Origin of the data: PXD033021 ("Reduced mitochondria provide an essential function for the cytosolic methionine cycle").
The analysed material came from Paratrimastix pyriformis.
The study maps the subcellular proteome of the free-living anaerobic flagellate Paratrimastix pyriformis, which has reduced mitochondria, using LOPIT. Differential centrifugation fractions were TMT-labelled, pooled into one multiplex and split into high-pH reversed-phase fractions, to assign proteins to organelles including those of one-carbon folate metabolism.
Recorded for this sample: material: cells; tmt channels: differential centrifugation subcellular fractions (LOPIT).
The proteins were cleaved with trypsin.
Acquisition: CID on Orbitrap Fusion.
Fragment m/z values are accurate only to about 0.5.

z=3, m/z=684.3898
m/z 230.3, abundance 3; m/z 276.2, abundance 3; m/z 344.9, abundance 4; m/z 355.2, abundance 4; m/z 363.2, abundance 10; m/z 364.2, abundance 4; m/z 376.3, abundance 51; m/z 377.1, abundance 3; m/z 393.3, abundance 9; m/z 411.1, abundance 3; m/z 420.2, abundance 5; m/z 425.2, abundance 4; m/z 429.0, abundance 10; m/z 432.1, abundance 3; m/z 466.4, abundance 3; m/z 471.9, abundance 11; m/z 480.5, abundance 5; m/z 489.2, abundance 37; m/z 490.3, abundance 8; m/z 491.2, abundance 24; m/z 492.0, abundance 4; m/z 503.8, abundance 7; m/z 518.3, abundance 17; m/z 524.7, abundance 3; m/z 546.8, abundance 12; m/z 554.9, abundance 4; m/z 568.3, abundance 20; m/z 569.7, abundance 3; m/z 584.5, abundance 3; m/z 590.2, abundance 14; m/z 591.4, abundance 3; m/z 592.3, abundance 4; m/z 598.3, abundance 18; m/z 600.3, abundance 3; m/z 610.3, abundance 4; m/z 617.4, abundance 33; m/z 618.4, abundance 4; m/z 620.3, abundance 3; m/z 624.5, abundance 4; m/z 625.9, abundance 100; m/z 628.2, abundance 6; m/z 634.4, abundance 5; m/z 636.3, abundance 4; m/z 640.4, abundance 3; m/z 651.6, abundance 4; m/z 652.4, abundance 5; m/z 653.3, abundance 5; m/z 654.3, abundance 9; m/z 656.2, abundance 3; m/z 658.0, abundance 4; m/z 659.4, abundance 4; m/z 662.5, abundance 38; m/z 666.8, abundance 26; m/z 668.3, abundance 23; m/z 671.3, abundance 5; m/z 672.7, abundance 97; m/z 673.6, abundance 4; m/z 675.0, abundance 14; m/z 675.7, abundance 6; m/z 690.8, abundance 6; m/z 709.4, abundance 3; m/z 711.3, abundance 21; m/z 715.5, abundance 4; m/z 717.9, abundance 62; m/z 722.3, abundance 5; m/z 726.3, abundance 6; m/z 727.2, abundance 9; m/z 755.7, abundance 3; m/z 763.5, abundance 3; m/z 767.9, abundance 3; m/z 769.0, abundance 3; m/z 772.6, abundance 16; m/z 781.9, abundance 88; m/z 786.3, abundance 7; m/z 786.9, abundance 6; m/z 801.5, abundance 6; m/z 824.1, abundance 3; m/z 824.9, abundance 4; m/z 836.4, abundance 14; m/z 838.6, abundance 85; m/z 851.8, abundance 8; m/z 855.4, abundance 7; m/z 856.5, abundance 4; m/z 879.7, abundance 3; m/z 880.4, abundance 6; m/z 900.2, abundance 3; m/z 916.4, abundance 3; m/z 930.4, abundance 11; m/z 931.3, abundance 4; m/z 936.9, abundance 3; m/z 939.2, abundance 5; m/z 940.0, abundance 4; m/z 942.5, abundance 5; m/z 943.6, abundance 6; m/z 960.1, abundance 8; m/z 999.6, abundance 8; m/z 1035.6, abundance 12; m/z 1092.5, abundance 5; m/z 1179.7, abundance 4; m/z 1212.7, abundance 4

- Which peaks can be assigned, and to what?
  y1 (376.3) | y1+i (377.1) | y2 (489.2) | y2+i (490.3) | b9(2+) (568.3) | b4 (610.3) | y3 (617.4) | y3+i (618.4) | b10(2+) (625.9) | y10(2+) (672.7) | b12(2+) (717.9) | b13(2+) (781.9) | y5 (801.5) | b14(2+) (838.6)

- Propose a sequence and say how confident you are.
  1. (tmt)-VHGSPLGEEDIAQLK(tmt) (prob. 99%)

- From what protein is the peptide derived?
  transketolase (PAPYR_458, A0ABQ8UYJ8), residues 434 to 448.

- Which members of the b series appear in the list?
  b4, b9, b10, b12, b13 and b14.

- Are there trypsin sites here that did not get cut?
  No site was missed.